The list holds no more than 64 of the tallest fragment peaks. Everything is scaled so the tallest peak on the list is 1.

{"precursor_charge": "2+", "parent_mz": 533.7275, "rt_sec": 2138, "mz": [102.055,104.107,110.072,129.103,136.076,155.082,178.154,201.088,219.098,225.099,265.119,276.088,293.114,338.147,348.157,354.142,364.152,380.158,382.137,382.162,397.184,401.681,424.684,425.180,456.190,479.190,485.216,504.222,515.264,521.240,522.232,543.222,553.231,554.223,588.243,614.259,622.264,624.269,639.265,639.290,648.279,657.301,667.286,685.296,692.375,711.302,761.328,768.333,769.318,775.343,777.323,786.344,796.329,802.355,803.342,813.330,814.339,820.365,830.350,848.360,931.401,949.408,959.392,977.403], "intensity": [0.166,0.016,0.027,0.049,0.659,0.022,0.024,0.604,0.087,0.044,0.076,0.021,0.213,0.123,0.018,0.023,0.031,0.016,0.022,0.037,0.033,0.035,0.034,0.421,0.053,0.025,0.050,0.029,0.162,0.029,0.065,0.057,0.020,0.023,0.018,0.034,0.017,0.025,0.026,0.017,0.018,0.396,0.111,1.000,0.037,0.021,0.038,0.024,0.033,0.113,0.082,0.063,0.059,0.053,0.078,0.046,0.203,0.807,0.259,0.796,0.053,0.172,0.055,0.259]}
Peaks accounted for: 685.296 b6, 820.365 a7, 848.360 b7, 136.076 imm(Y), 201.088 b2, 425.180 b4, 657.301 a6, 977.403 b8, 830.350 b7-18, 293.114 internal YE, 949.408 a8, 102.055 imm(E), 338.147 b3, 667.286 b6-18, 219.098 y2, 265.119 internal YE-28, 522.232 b5, 959.392 b8-18, 485.216 internal HSPY, 225.099 internal HS, 382.162 y3, 424.684 b7(2+), 397.184 a4, 364.152 y3-18, 504.222 b5-18, 110.072 imm(H), 624.269 y5-18, 354.142 internal EHS, 711.302 y6-18, 553.231 internal PYYE, 348.157 internal SPY
Potential peptides:
1. AEHSPYYEA (confidence 0.99)
Modifications: none
Chemical formula: C48H63N11O17
Calculated monoisotopic mass: 1065.4403 Da
Mass error: +0.1 ppm
Explained intensity: 81%
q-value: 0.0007
Protein's organism: Homo sapiens
Measured neutral mass: 1065.440 Da
Residues whose order the peaks leave open: A1-E2

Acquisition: Sample organism: Homo sapiens. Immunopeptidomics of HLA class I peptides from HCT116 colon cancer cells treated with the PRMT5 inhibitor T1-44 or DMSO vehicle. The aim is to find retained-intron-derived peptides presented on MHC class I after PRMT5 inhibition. Was there a digestion step? No, the peptides were measured without protease treatment. MS/MS acquired on Orbitrap Fusion Lumos.